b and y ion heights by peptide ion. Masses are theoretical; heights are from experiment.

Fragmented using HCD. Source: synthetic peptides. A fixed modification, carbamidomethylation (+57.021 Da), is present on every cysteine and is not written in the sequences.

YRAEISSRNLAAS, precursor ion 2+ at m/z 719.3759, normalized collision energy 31
106.05 -> I=5 <y1>
177.09 -> I=7 <y2>
320.17 -> I=23 <b2>
482.25 -> I=32 <b8^2>
520.25 -> I=26 <b4>
539.28 -> I=15 <b9^2>
595.82 -> I=13 <b10^2>
631.34 -> I=29 <b11^2>
633.34 -> I=11 <b5>
637.84 -> I=11 <y12^2>
666.85 -> I=100 <b12^2>
805.42 -> I=22 <y8>
807.40 -> I=12 <b7>
918.50 -> I=28 <y9>
1047.54 -> I=12 <y10>
1118.58 -> I=57 <y11>

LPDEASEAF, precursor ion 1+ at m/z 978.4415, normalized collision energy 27
166.09 -> I=2 <y1>
211.14 -> I=13 <b2>
237.12 -> I=5 <y2>
326.17 -> I=17 <b3>
366.17 -> I=1 <y3>
453.20 -> I=2 <y4>
455.21 -> I=58 <b4>
524.24 -> I=10 <y5>
526.25 -> I=100 <b5>
613.28 -> I=38 <b6>
653.28 -> I=11 <y6>
742.33 -> I=92 <b7>
813.36 -> I=88 <b8>
865.36 -> I=33 <y8>

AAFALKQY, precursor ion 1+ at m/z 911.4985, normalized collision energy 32
143.08 -> I=1 <b2>
290.15 -> I=95 <b3>
310.14 -> I=14 <y2>
361.19 -> I=100 <b4>
438.23 -> I=36 <y3>
474.27 -> I=23 <b5>
551.32 -> I=8 <y4>
602.37 -> I=3 <b6>
622.36 -> I=4 <y5>
730.42 -> I=31 <b7>
769.42 -> I=3 <y6>

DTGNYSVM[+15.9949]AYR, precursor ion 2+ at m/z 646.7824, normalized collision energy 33
175.12 -> I=31 <y1>
217.08 -> I=40 <b2>
274.10 -> I=3 <b3>
338.18 -> I=20 <y2>
371.68 -> I=2 <y6^2>
388.15 -> I=21 <b4>
409.22 -> I=40 <y3>
453.21 -> I=11 <y7^2>
551.21 -> I=16 <b5>
556.25 -> I=84 <y4>
655.32 -> I=50 <y5>
742.36 -> I=100 <y6>
905.42 -> I=45 <y7>
1019.46 -> I=10 <y8>
1076.48 -> I=28 <y9>

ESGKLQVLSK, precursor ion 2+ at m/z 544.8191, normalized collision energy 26
147.11 -> I=29 <y1>
234.14 -> I=100 <y2>
347.23 -> I=29 <y3>
436.78 -> I=57 <y8^2>
446.30 -> I=29 <y4>
480.30 -> I=86 <y9^2>
574.36 -> I=43 <y5>
687.44 -> I=86 <y6>
742.41 -> I=14 <b7>
855.49 -> I=29 <b8>
872.56 -> I=29 <y8>
942.53 -> I=14 <b9>